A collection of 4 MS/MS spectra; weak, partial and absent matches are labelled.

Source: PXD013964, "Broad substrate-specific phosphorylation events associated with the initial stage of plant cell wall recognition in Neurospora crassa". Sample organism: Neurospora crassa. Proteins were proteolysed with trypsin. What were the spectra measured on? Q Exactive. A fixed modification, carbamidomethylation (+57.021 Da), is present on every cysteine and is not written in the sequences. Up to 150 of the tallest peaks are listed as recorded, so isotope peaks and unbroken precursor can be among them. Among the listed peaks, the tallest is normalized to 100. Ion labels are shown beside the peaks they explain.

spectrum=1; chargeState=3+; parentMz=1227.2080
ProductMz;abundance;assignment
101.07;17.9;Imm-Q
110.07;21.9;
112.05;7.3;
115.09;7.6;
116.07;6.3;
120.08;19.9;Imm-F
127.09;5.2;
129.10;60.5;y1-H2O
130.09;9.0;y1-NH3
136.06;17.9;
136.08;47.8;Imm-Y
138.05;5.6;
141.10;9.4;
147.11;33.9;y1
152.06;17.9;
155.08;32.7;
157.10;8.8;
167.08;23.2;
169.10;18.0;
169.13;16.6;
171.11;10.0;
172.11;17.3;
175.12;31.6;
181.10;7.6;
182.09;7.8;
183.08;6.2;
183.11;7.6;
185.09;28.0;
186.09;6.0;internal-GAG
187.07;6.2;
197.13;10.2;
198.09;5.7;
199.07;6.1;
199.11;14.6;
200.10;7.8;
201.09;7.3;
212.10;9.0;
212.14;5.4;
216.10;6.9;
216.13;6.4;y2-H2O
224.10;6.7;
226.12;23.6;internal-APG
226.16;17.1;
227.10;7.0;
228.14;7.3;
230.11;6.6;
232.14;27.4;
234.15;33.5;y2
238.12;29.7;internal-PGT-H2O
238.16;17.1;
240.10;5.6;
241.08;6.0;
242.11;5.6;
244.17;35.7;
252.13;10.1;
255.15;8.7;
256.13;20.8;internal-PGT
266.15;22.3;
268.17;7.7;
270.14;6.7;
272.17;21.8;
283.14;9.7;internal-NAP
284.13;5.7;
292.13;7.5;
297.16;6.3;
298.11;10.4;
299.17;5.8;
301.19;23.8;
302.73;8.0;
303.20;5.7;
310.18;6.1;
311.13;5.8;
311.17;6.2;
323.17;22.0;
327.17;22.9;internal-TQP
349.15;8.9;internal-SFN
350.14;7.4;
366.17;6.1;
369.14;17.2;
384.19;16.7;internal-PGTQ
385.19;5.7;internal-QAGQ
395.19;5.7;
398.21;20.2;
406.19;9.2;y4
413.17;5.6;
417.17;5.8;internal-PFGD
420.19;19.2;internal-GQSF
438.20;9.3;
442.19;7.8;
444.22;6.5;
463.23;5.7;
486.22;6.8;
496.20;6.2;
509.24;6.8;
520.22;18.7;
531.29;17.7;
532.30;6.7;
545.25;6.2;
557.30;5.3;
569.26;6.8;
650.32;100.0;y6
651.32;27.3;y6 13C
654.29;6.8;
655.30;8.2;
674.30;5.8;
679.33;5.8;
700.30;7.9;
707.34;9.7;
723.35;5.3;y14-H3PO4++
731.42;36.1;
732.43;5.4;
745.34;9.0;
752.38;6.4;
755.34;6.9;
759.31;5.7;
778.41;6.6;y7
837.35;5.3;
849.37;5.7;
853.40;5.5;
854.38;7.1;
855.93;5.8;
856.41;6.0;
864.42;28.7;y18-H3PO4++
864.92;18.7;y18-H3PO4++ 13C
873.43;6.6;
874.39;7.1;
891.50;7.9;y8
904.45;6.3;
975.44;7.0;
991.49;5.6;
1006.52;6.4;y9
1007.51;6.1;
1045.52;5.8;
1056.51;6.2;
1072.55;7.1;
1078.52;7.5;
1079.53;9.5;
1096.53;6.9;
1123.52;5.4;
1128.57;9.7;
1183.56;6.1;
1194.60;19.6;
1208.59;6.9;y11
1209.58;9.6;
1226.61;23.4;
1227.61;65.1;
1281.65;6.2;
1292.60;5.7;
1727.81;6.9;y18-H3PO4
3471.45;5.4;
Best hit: GGSSYQSQAGQSFNAPGTQPGAGPS[Phospho]ASDDLKPFGDSK selected as M+1
Confidence: more likely than not, 65%
Runners-up: GGSSYQSQAGQSFNAPGTQPGAGPSAS[Phospho]DDLKPFGDSK selected as M+1, less likely, 10%
Positional isomers that this scan does not fully resolve.

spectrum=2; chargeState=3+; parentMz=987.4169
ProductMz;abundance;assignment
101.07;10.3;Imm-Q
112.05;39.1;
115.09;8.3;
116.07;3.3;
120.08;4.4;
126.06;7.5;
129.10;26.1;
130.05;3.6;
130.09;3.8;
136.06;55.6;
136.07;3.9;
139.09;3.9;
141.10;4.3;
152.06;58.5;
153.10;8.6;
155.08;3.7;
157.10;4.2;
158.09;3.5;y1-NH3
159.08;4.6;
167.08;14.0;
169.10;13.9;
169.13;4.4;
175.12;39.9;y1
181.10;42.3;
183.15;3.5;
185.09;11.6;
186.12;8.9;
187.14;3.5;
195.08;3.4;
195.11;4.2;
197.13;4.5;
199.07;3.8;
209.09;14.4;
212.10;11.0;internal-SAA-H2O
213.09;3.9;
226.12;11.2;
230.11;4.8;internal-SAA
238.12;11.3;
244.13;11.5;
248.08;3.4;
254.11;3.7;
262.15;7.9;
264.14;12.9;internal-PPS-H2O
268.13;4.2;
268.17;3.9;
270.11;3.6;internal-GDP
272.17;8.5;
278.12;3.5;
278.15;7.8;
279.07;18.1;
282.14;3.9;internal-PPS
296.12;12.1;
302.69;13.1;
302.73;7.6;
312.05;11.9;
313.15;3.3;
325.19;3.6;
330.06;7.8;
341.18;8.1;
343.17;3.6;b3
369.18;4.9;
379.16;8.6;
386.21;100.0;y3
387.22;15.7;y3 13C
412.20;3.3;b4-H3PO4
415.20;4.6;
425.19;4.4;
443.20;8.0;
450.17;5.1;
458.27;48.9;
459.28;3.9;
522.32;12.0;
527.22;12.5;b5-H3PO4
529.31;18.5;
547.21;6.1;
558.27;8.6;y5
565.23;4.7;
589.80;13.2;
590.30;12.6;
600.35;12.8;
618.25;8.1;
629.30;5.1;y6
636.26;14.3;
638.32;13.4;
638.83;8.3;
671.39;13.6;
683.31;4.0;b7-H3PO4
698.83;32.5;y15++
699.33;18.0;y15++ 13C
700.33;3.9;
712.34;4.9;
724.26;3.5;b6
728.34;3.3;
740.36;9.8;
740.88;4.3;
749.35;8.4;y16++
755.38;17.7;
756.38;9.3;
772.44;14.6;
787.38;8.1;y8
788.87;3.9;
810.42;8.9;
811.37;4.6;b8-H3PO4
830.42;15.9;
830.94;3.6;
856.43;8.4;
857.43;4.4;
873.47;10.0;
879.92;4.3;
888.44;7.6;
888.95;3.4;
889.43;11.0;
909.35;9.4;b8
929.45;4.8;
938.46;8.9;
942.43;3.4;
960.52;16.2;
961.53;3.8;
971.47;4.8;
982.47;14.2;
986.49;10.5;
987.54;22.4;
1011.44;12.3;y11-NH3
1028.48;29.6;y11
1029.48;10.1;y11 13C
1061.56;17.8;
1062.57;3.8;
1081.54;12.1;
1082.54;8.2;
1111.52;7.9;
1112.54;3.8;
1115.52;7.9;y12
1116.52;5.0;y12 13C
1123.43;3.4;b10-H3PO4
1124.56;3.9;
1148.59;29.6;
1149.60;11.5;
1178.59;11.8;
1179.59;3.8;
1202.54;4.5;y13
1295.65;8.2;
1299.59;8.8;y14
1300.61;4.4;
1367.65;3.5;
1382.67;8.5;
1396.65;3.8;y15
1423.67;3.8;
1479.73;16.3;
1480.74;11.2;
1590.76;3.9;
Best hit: RADS[Phospho]DVGQMT[Phospho]LQTPPSSPGSSAAGDPNR selected as M+1
Confidence: more likely than not, 80%
Runners-up: RADS[Phospho]DVGQMTLQT[Phospho]PPSSPGSSAAGDPNR selected as M+1, less likely, 20%
Positional isomers that this scan does not fully resolve.
Protein match: Nuclear elongation and deformation protein 1 (NCU03137, Q7SDV3); Protein positions: 345-372

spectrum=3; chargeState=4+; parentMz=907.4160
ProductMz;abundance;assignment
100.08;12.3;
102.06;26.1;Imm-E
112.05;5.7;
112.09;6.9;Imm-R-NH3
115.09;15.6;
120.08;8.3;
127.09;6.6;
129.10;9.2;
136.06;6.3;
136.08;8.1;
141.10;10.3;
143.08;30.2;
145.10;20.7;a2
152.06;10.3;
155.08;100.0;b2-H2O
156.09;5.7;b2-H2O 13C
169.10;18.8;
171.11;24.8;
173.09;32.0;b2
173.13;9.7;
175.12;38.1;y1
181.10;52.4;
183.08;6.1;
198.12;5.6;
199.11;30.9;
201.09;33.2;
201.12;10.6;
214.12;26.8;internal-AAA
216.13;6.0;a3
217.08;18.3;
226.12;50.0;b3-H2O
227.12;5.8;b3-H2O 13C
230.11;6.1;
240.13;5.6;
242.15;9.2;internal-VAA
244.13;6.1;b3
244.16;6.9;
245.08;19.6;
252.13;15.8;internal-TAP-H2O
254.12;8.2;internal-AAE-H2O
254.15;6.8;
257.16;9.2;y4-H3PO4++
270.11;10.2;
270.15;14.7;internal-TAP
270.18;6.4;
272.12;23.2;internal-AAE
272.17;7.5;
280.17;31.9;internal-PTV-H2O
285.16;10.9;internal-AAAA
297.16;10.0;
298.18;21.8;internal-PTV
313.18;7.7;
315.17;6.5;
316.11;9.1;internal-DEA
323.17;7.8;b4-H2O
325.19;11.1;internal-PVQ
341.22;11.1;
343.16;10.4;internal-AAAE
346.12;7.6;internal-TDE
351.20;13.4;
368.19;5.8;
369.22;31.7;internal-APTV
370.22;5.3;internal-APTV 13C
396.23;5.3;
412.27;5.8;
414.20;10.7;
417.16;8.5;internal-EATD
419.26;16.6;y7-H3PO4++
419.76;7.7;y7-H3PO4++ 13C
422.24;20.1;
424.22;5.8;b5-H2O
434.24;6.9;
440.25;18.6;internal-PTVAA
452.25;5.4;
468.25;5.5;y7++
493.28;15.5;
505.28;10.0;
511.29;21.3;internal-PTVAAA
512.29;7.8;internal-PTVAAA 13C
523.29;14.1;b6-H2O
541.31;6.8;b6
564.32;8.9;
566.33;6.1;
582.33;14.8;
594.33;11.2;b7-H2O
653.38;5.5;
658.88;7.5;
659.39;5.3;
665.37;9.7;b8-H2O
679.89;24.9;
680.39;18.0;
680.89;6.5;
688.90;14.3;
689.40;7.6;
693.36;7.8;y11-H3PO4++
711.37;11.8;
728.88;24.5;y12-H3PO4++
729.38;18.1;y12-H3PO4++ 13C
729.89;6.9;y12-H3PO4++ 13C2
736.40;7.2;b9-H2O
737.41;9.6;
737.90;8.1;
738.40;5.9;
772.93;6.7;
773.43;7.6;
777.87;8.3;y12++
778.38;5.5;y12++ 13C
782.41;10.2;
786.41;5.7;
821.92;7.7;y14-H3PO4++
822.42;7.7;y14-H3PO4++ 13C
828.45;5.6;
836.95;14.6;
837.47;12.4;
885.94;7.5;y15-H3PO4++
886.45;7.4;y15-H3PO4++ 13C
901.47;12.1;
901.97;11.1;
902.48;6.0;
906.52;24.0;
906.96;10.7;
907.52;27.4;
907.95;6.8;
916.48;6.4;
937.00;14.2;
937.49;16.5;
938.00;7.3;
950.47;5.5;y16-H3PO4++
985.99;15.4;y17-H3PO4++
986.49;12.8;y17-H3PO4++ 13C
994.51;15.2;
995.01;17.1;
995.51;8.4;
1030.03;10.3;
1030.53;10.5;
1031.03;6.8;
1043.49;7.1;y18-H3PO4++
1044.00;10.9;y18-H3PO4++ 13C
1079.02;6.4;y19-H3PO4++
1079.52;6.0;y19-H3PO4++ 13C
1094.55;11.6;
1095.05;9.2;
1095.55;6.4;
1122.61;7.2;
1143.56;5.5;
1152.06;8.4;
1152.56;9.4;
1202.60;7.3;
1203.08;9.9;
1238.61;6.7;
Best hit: ATAPTVAAAAEATDEADAEQADARPQS[Phospho]PVQS[Phospho]IRR selected as M+2
Confidence: highly likely, 90%
Theoretical neutral mass: 3623.6254 Da; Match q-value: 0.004; Protein match: Oxysterol binding protein 1 (NCU00579, V5IQK7); Protein positions: 725-758

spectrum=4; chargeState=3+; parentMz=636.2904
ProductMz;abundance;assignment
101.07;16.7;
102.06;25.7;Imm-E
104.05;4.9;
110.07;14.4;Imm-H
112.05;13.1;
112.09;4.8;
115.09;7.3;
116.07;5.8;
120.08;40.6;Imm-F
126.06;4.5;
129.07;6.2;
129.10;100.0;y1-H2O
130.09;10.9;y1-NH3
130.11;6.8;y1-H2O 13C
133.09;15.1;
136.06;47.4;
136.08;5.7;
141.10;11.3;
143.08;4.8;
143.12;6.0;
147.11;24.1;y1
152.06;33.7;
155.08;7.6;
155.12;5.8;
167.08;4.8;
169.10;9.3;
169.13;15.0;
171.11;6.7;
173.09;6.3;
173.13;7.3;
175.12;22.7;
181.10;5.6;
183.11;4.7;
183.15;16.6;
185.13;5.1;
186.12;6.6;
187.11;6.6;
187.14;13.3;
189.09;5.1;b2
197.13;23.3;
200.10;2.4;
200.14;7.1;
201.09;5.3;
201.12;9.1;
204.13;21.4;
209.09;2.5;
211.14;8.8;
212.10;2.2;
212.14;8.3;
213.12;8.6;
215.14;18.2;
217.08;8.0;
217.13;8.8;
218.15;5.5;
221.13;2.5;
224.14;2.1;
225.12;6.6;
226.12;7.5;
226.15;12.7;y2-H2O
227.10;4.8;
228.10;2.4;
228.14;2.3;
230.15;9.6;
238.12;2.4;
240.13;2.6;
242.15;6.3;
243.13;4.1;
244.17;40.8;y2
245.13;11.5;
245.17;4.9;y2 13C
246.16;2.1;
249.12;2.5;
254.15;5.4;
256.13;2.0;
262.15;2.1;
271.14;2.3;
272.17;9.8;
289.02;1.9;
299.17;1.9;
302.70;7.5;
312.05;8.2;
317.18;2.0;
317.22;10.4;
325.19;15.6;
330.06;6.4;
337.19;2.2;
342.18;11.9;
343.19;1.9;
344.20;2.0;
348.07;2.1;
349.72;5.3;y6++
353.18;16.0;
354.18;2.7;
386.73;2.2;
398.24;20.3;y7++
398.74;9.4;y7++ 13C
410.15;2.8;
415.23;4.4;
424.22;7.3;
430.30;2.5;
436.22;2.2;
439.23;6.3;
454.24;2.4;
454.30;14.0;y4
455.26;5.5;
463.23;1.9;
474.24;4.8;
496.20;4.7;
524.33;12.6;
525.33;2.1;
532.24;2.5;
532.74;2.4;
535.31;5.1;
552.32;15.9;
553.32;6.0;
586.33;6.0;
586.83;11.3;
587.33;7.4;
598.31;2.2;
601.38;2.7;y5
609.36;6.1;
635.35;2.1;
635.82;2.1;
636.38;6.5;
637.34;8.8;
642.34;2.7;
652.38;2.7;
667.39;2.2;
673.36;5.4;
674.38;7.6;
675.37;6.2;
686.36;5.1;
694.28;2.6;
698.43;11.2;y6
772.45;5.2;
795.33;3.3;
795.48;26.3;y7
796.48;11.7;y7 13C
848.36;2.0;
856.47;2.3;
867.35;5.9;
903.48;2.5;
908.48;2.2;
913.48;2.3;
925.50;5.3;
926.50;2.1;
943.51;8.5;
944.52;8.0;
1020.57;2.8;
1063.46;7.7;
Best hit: TSSHTTDT[Phospho]AEPPFPIPK selected as M+1
Confidence: about even, 40%
Runners-up: TSSHT[Phospho]TDTAEPPFPIPK selected as M+1, less likely, 10%; TSSHTT[Phospho]DTAEPPFPIPK selected as M+1, less likely, 10%; TSS[Phospho]HTTDTAEPPFPIPK selected as M+1, less likely, 5%
Positional isomers that this scan does not fully resolve.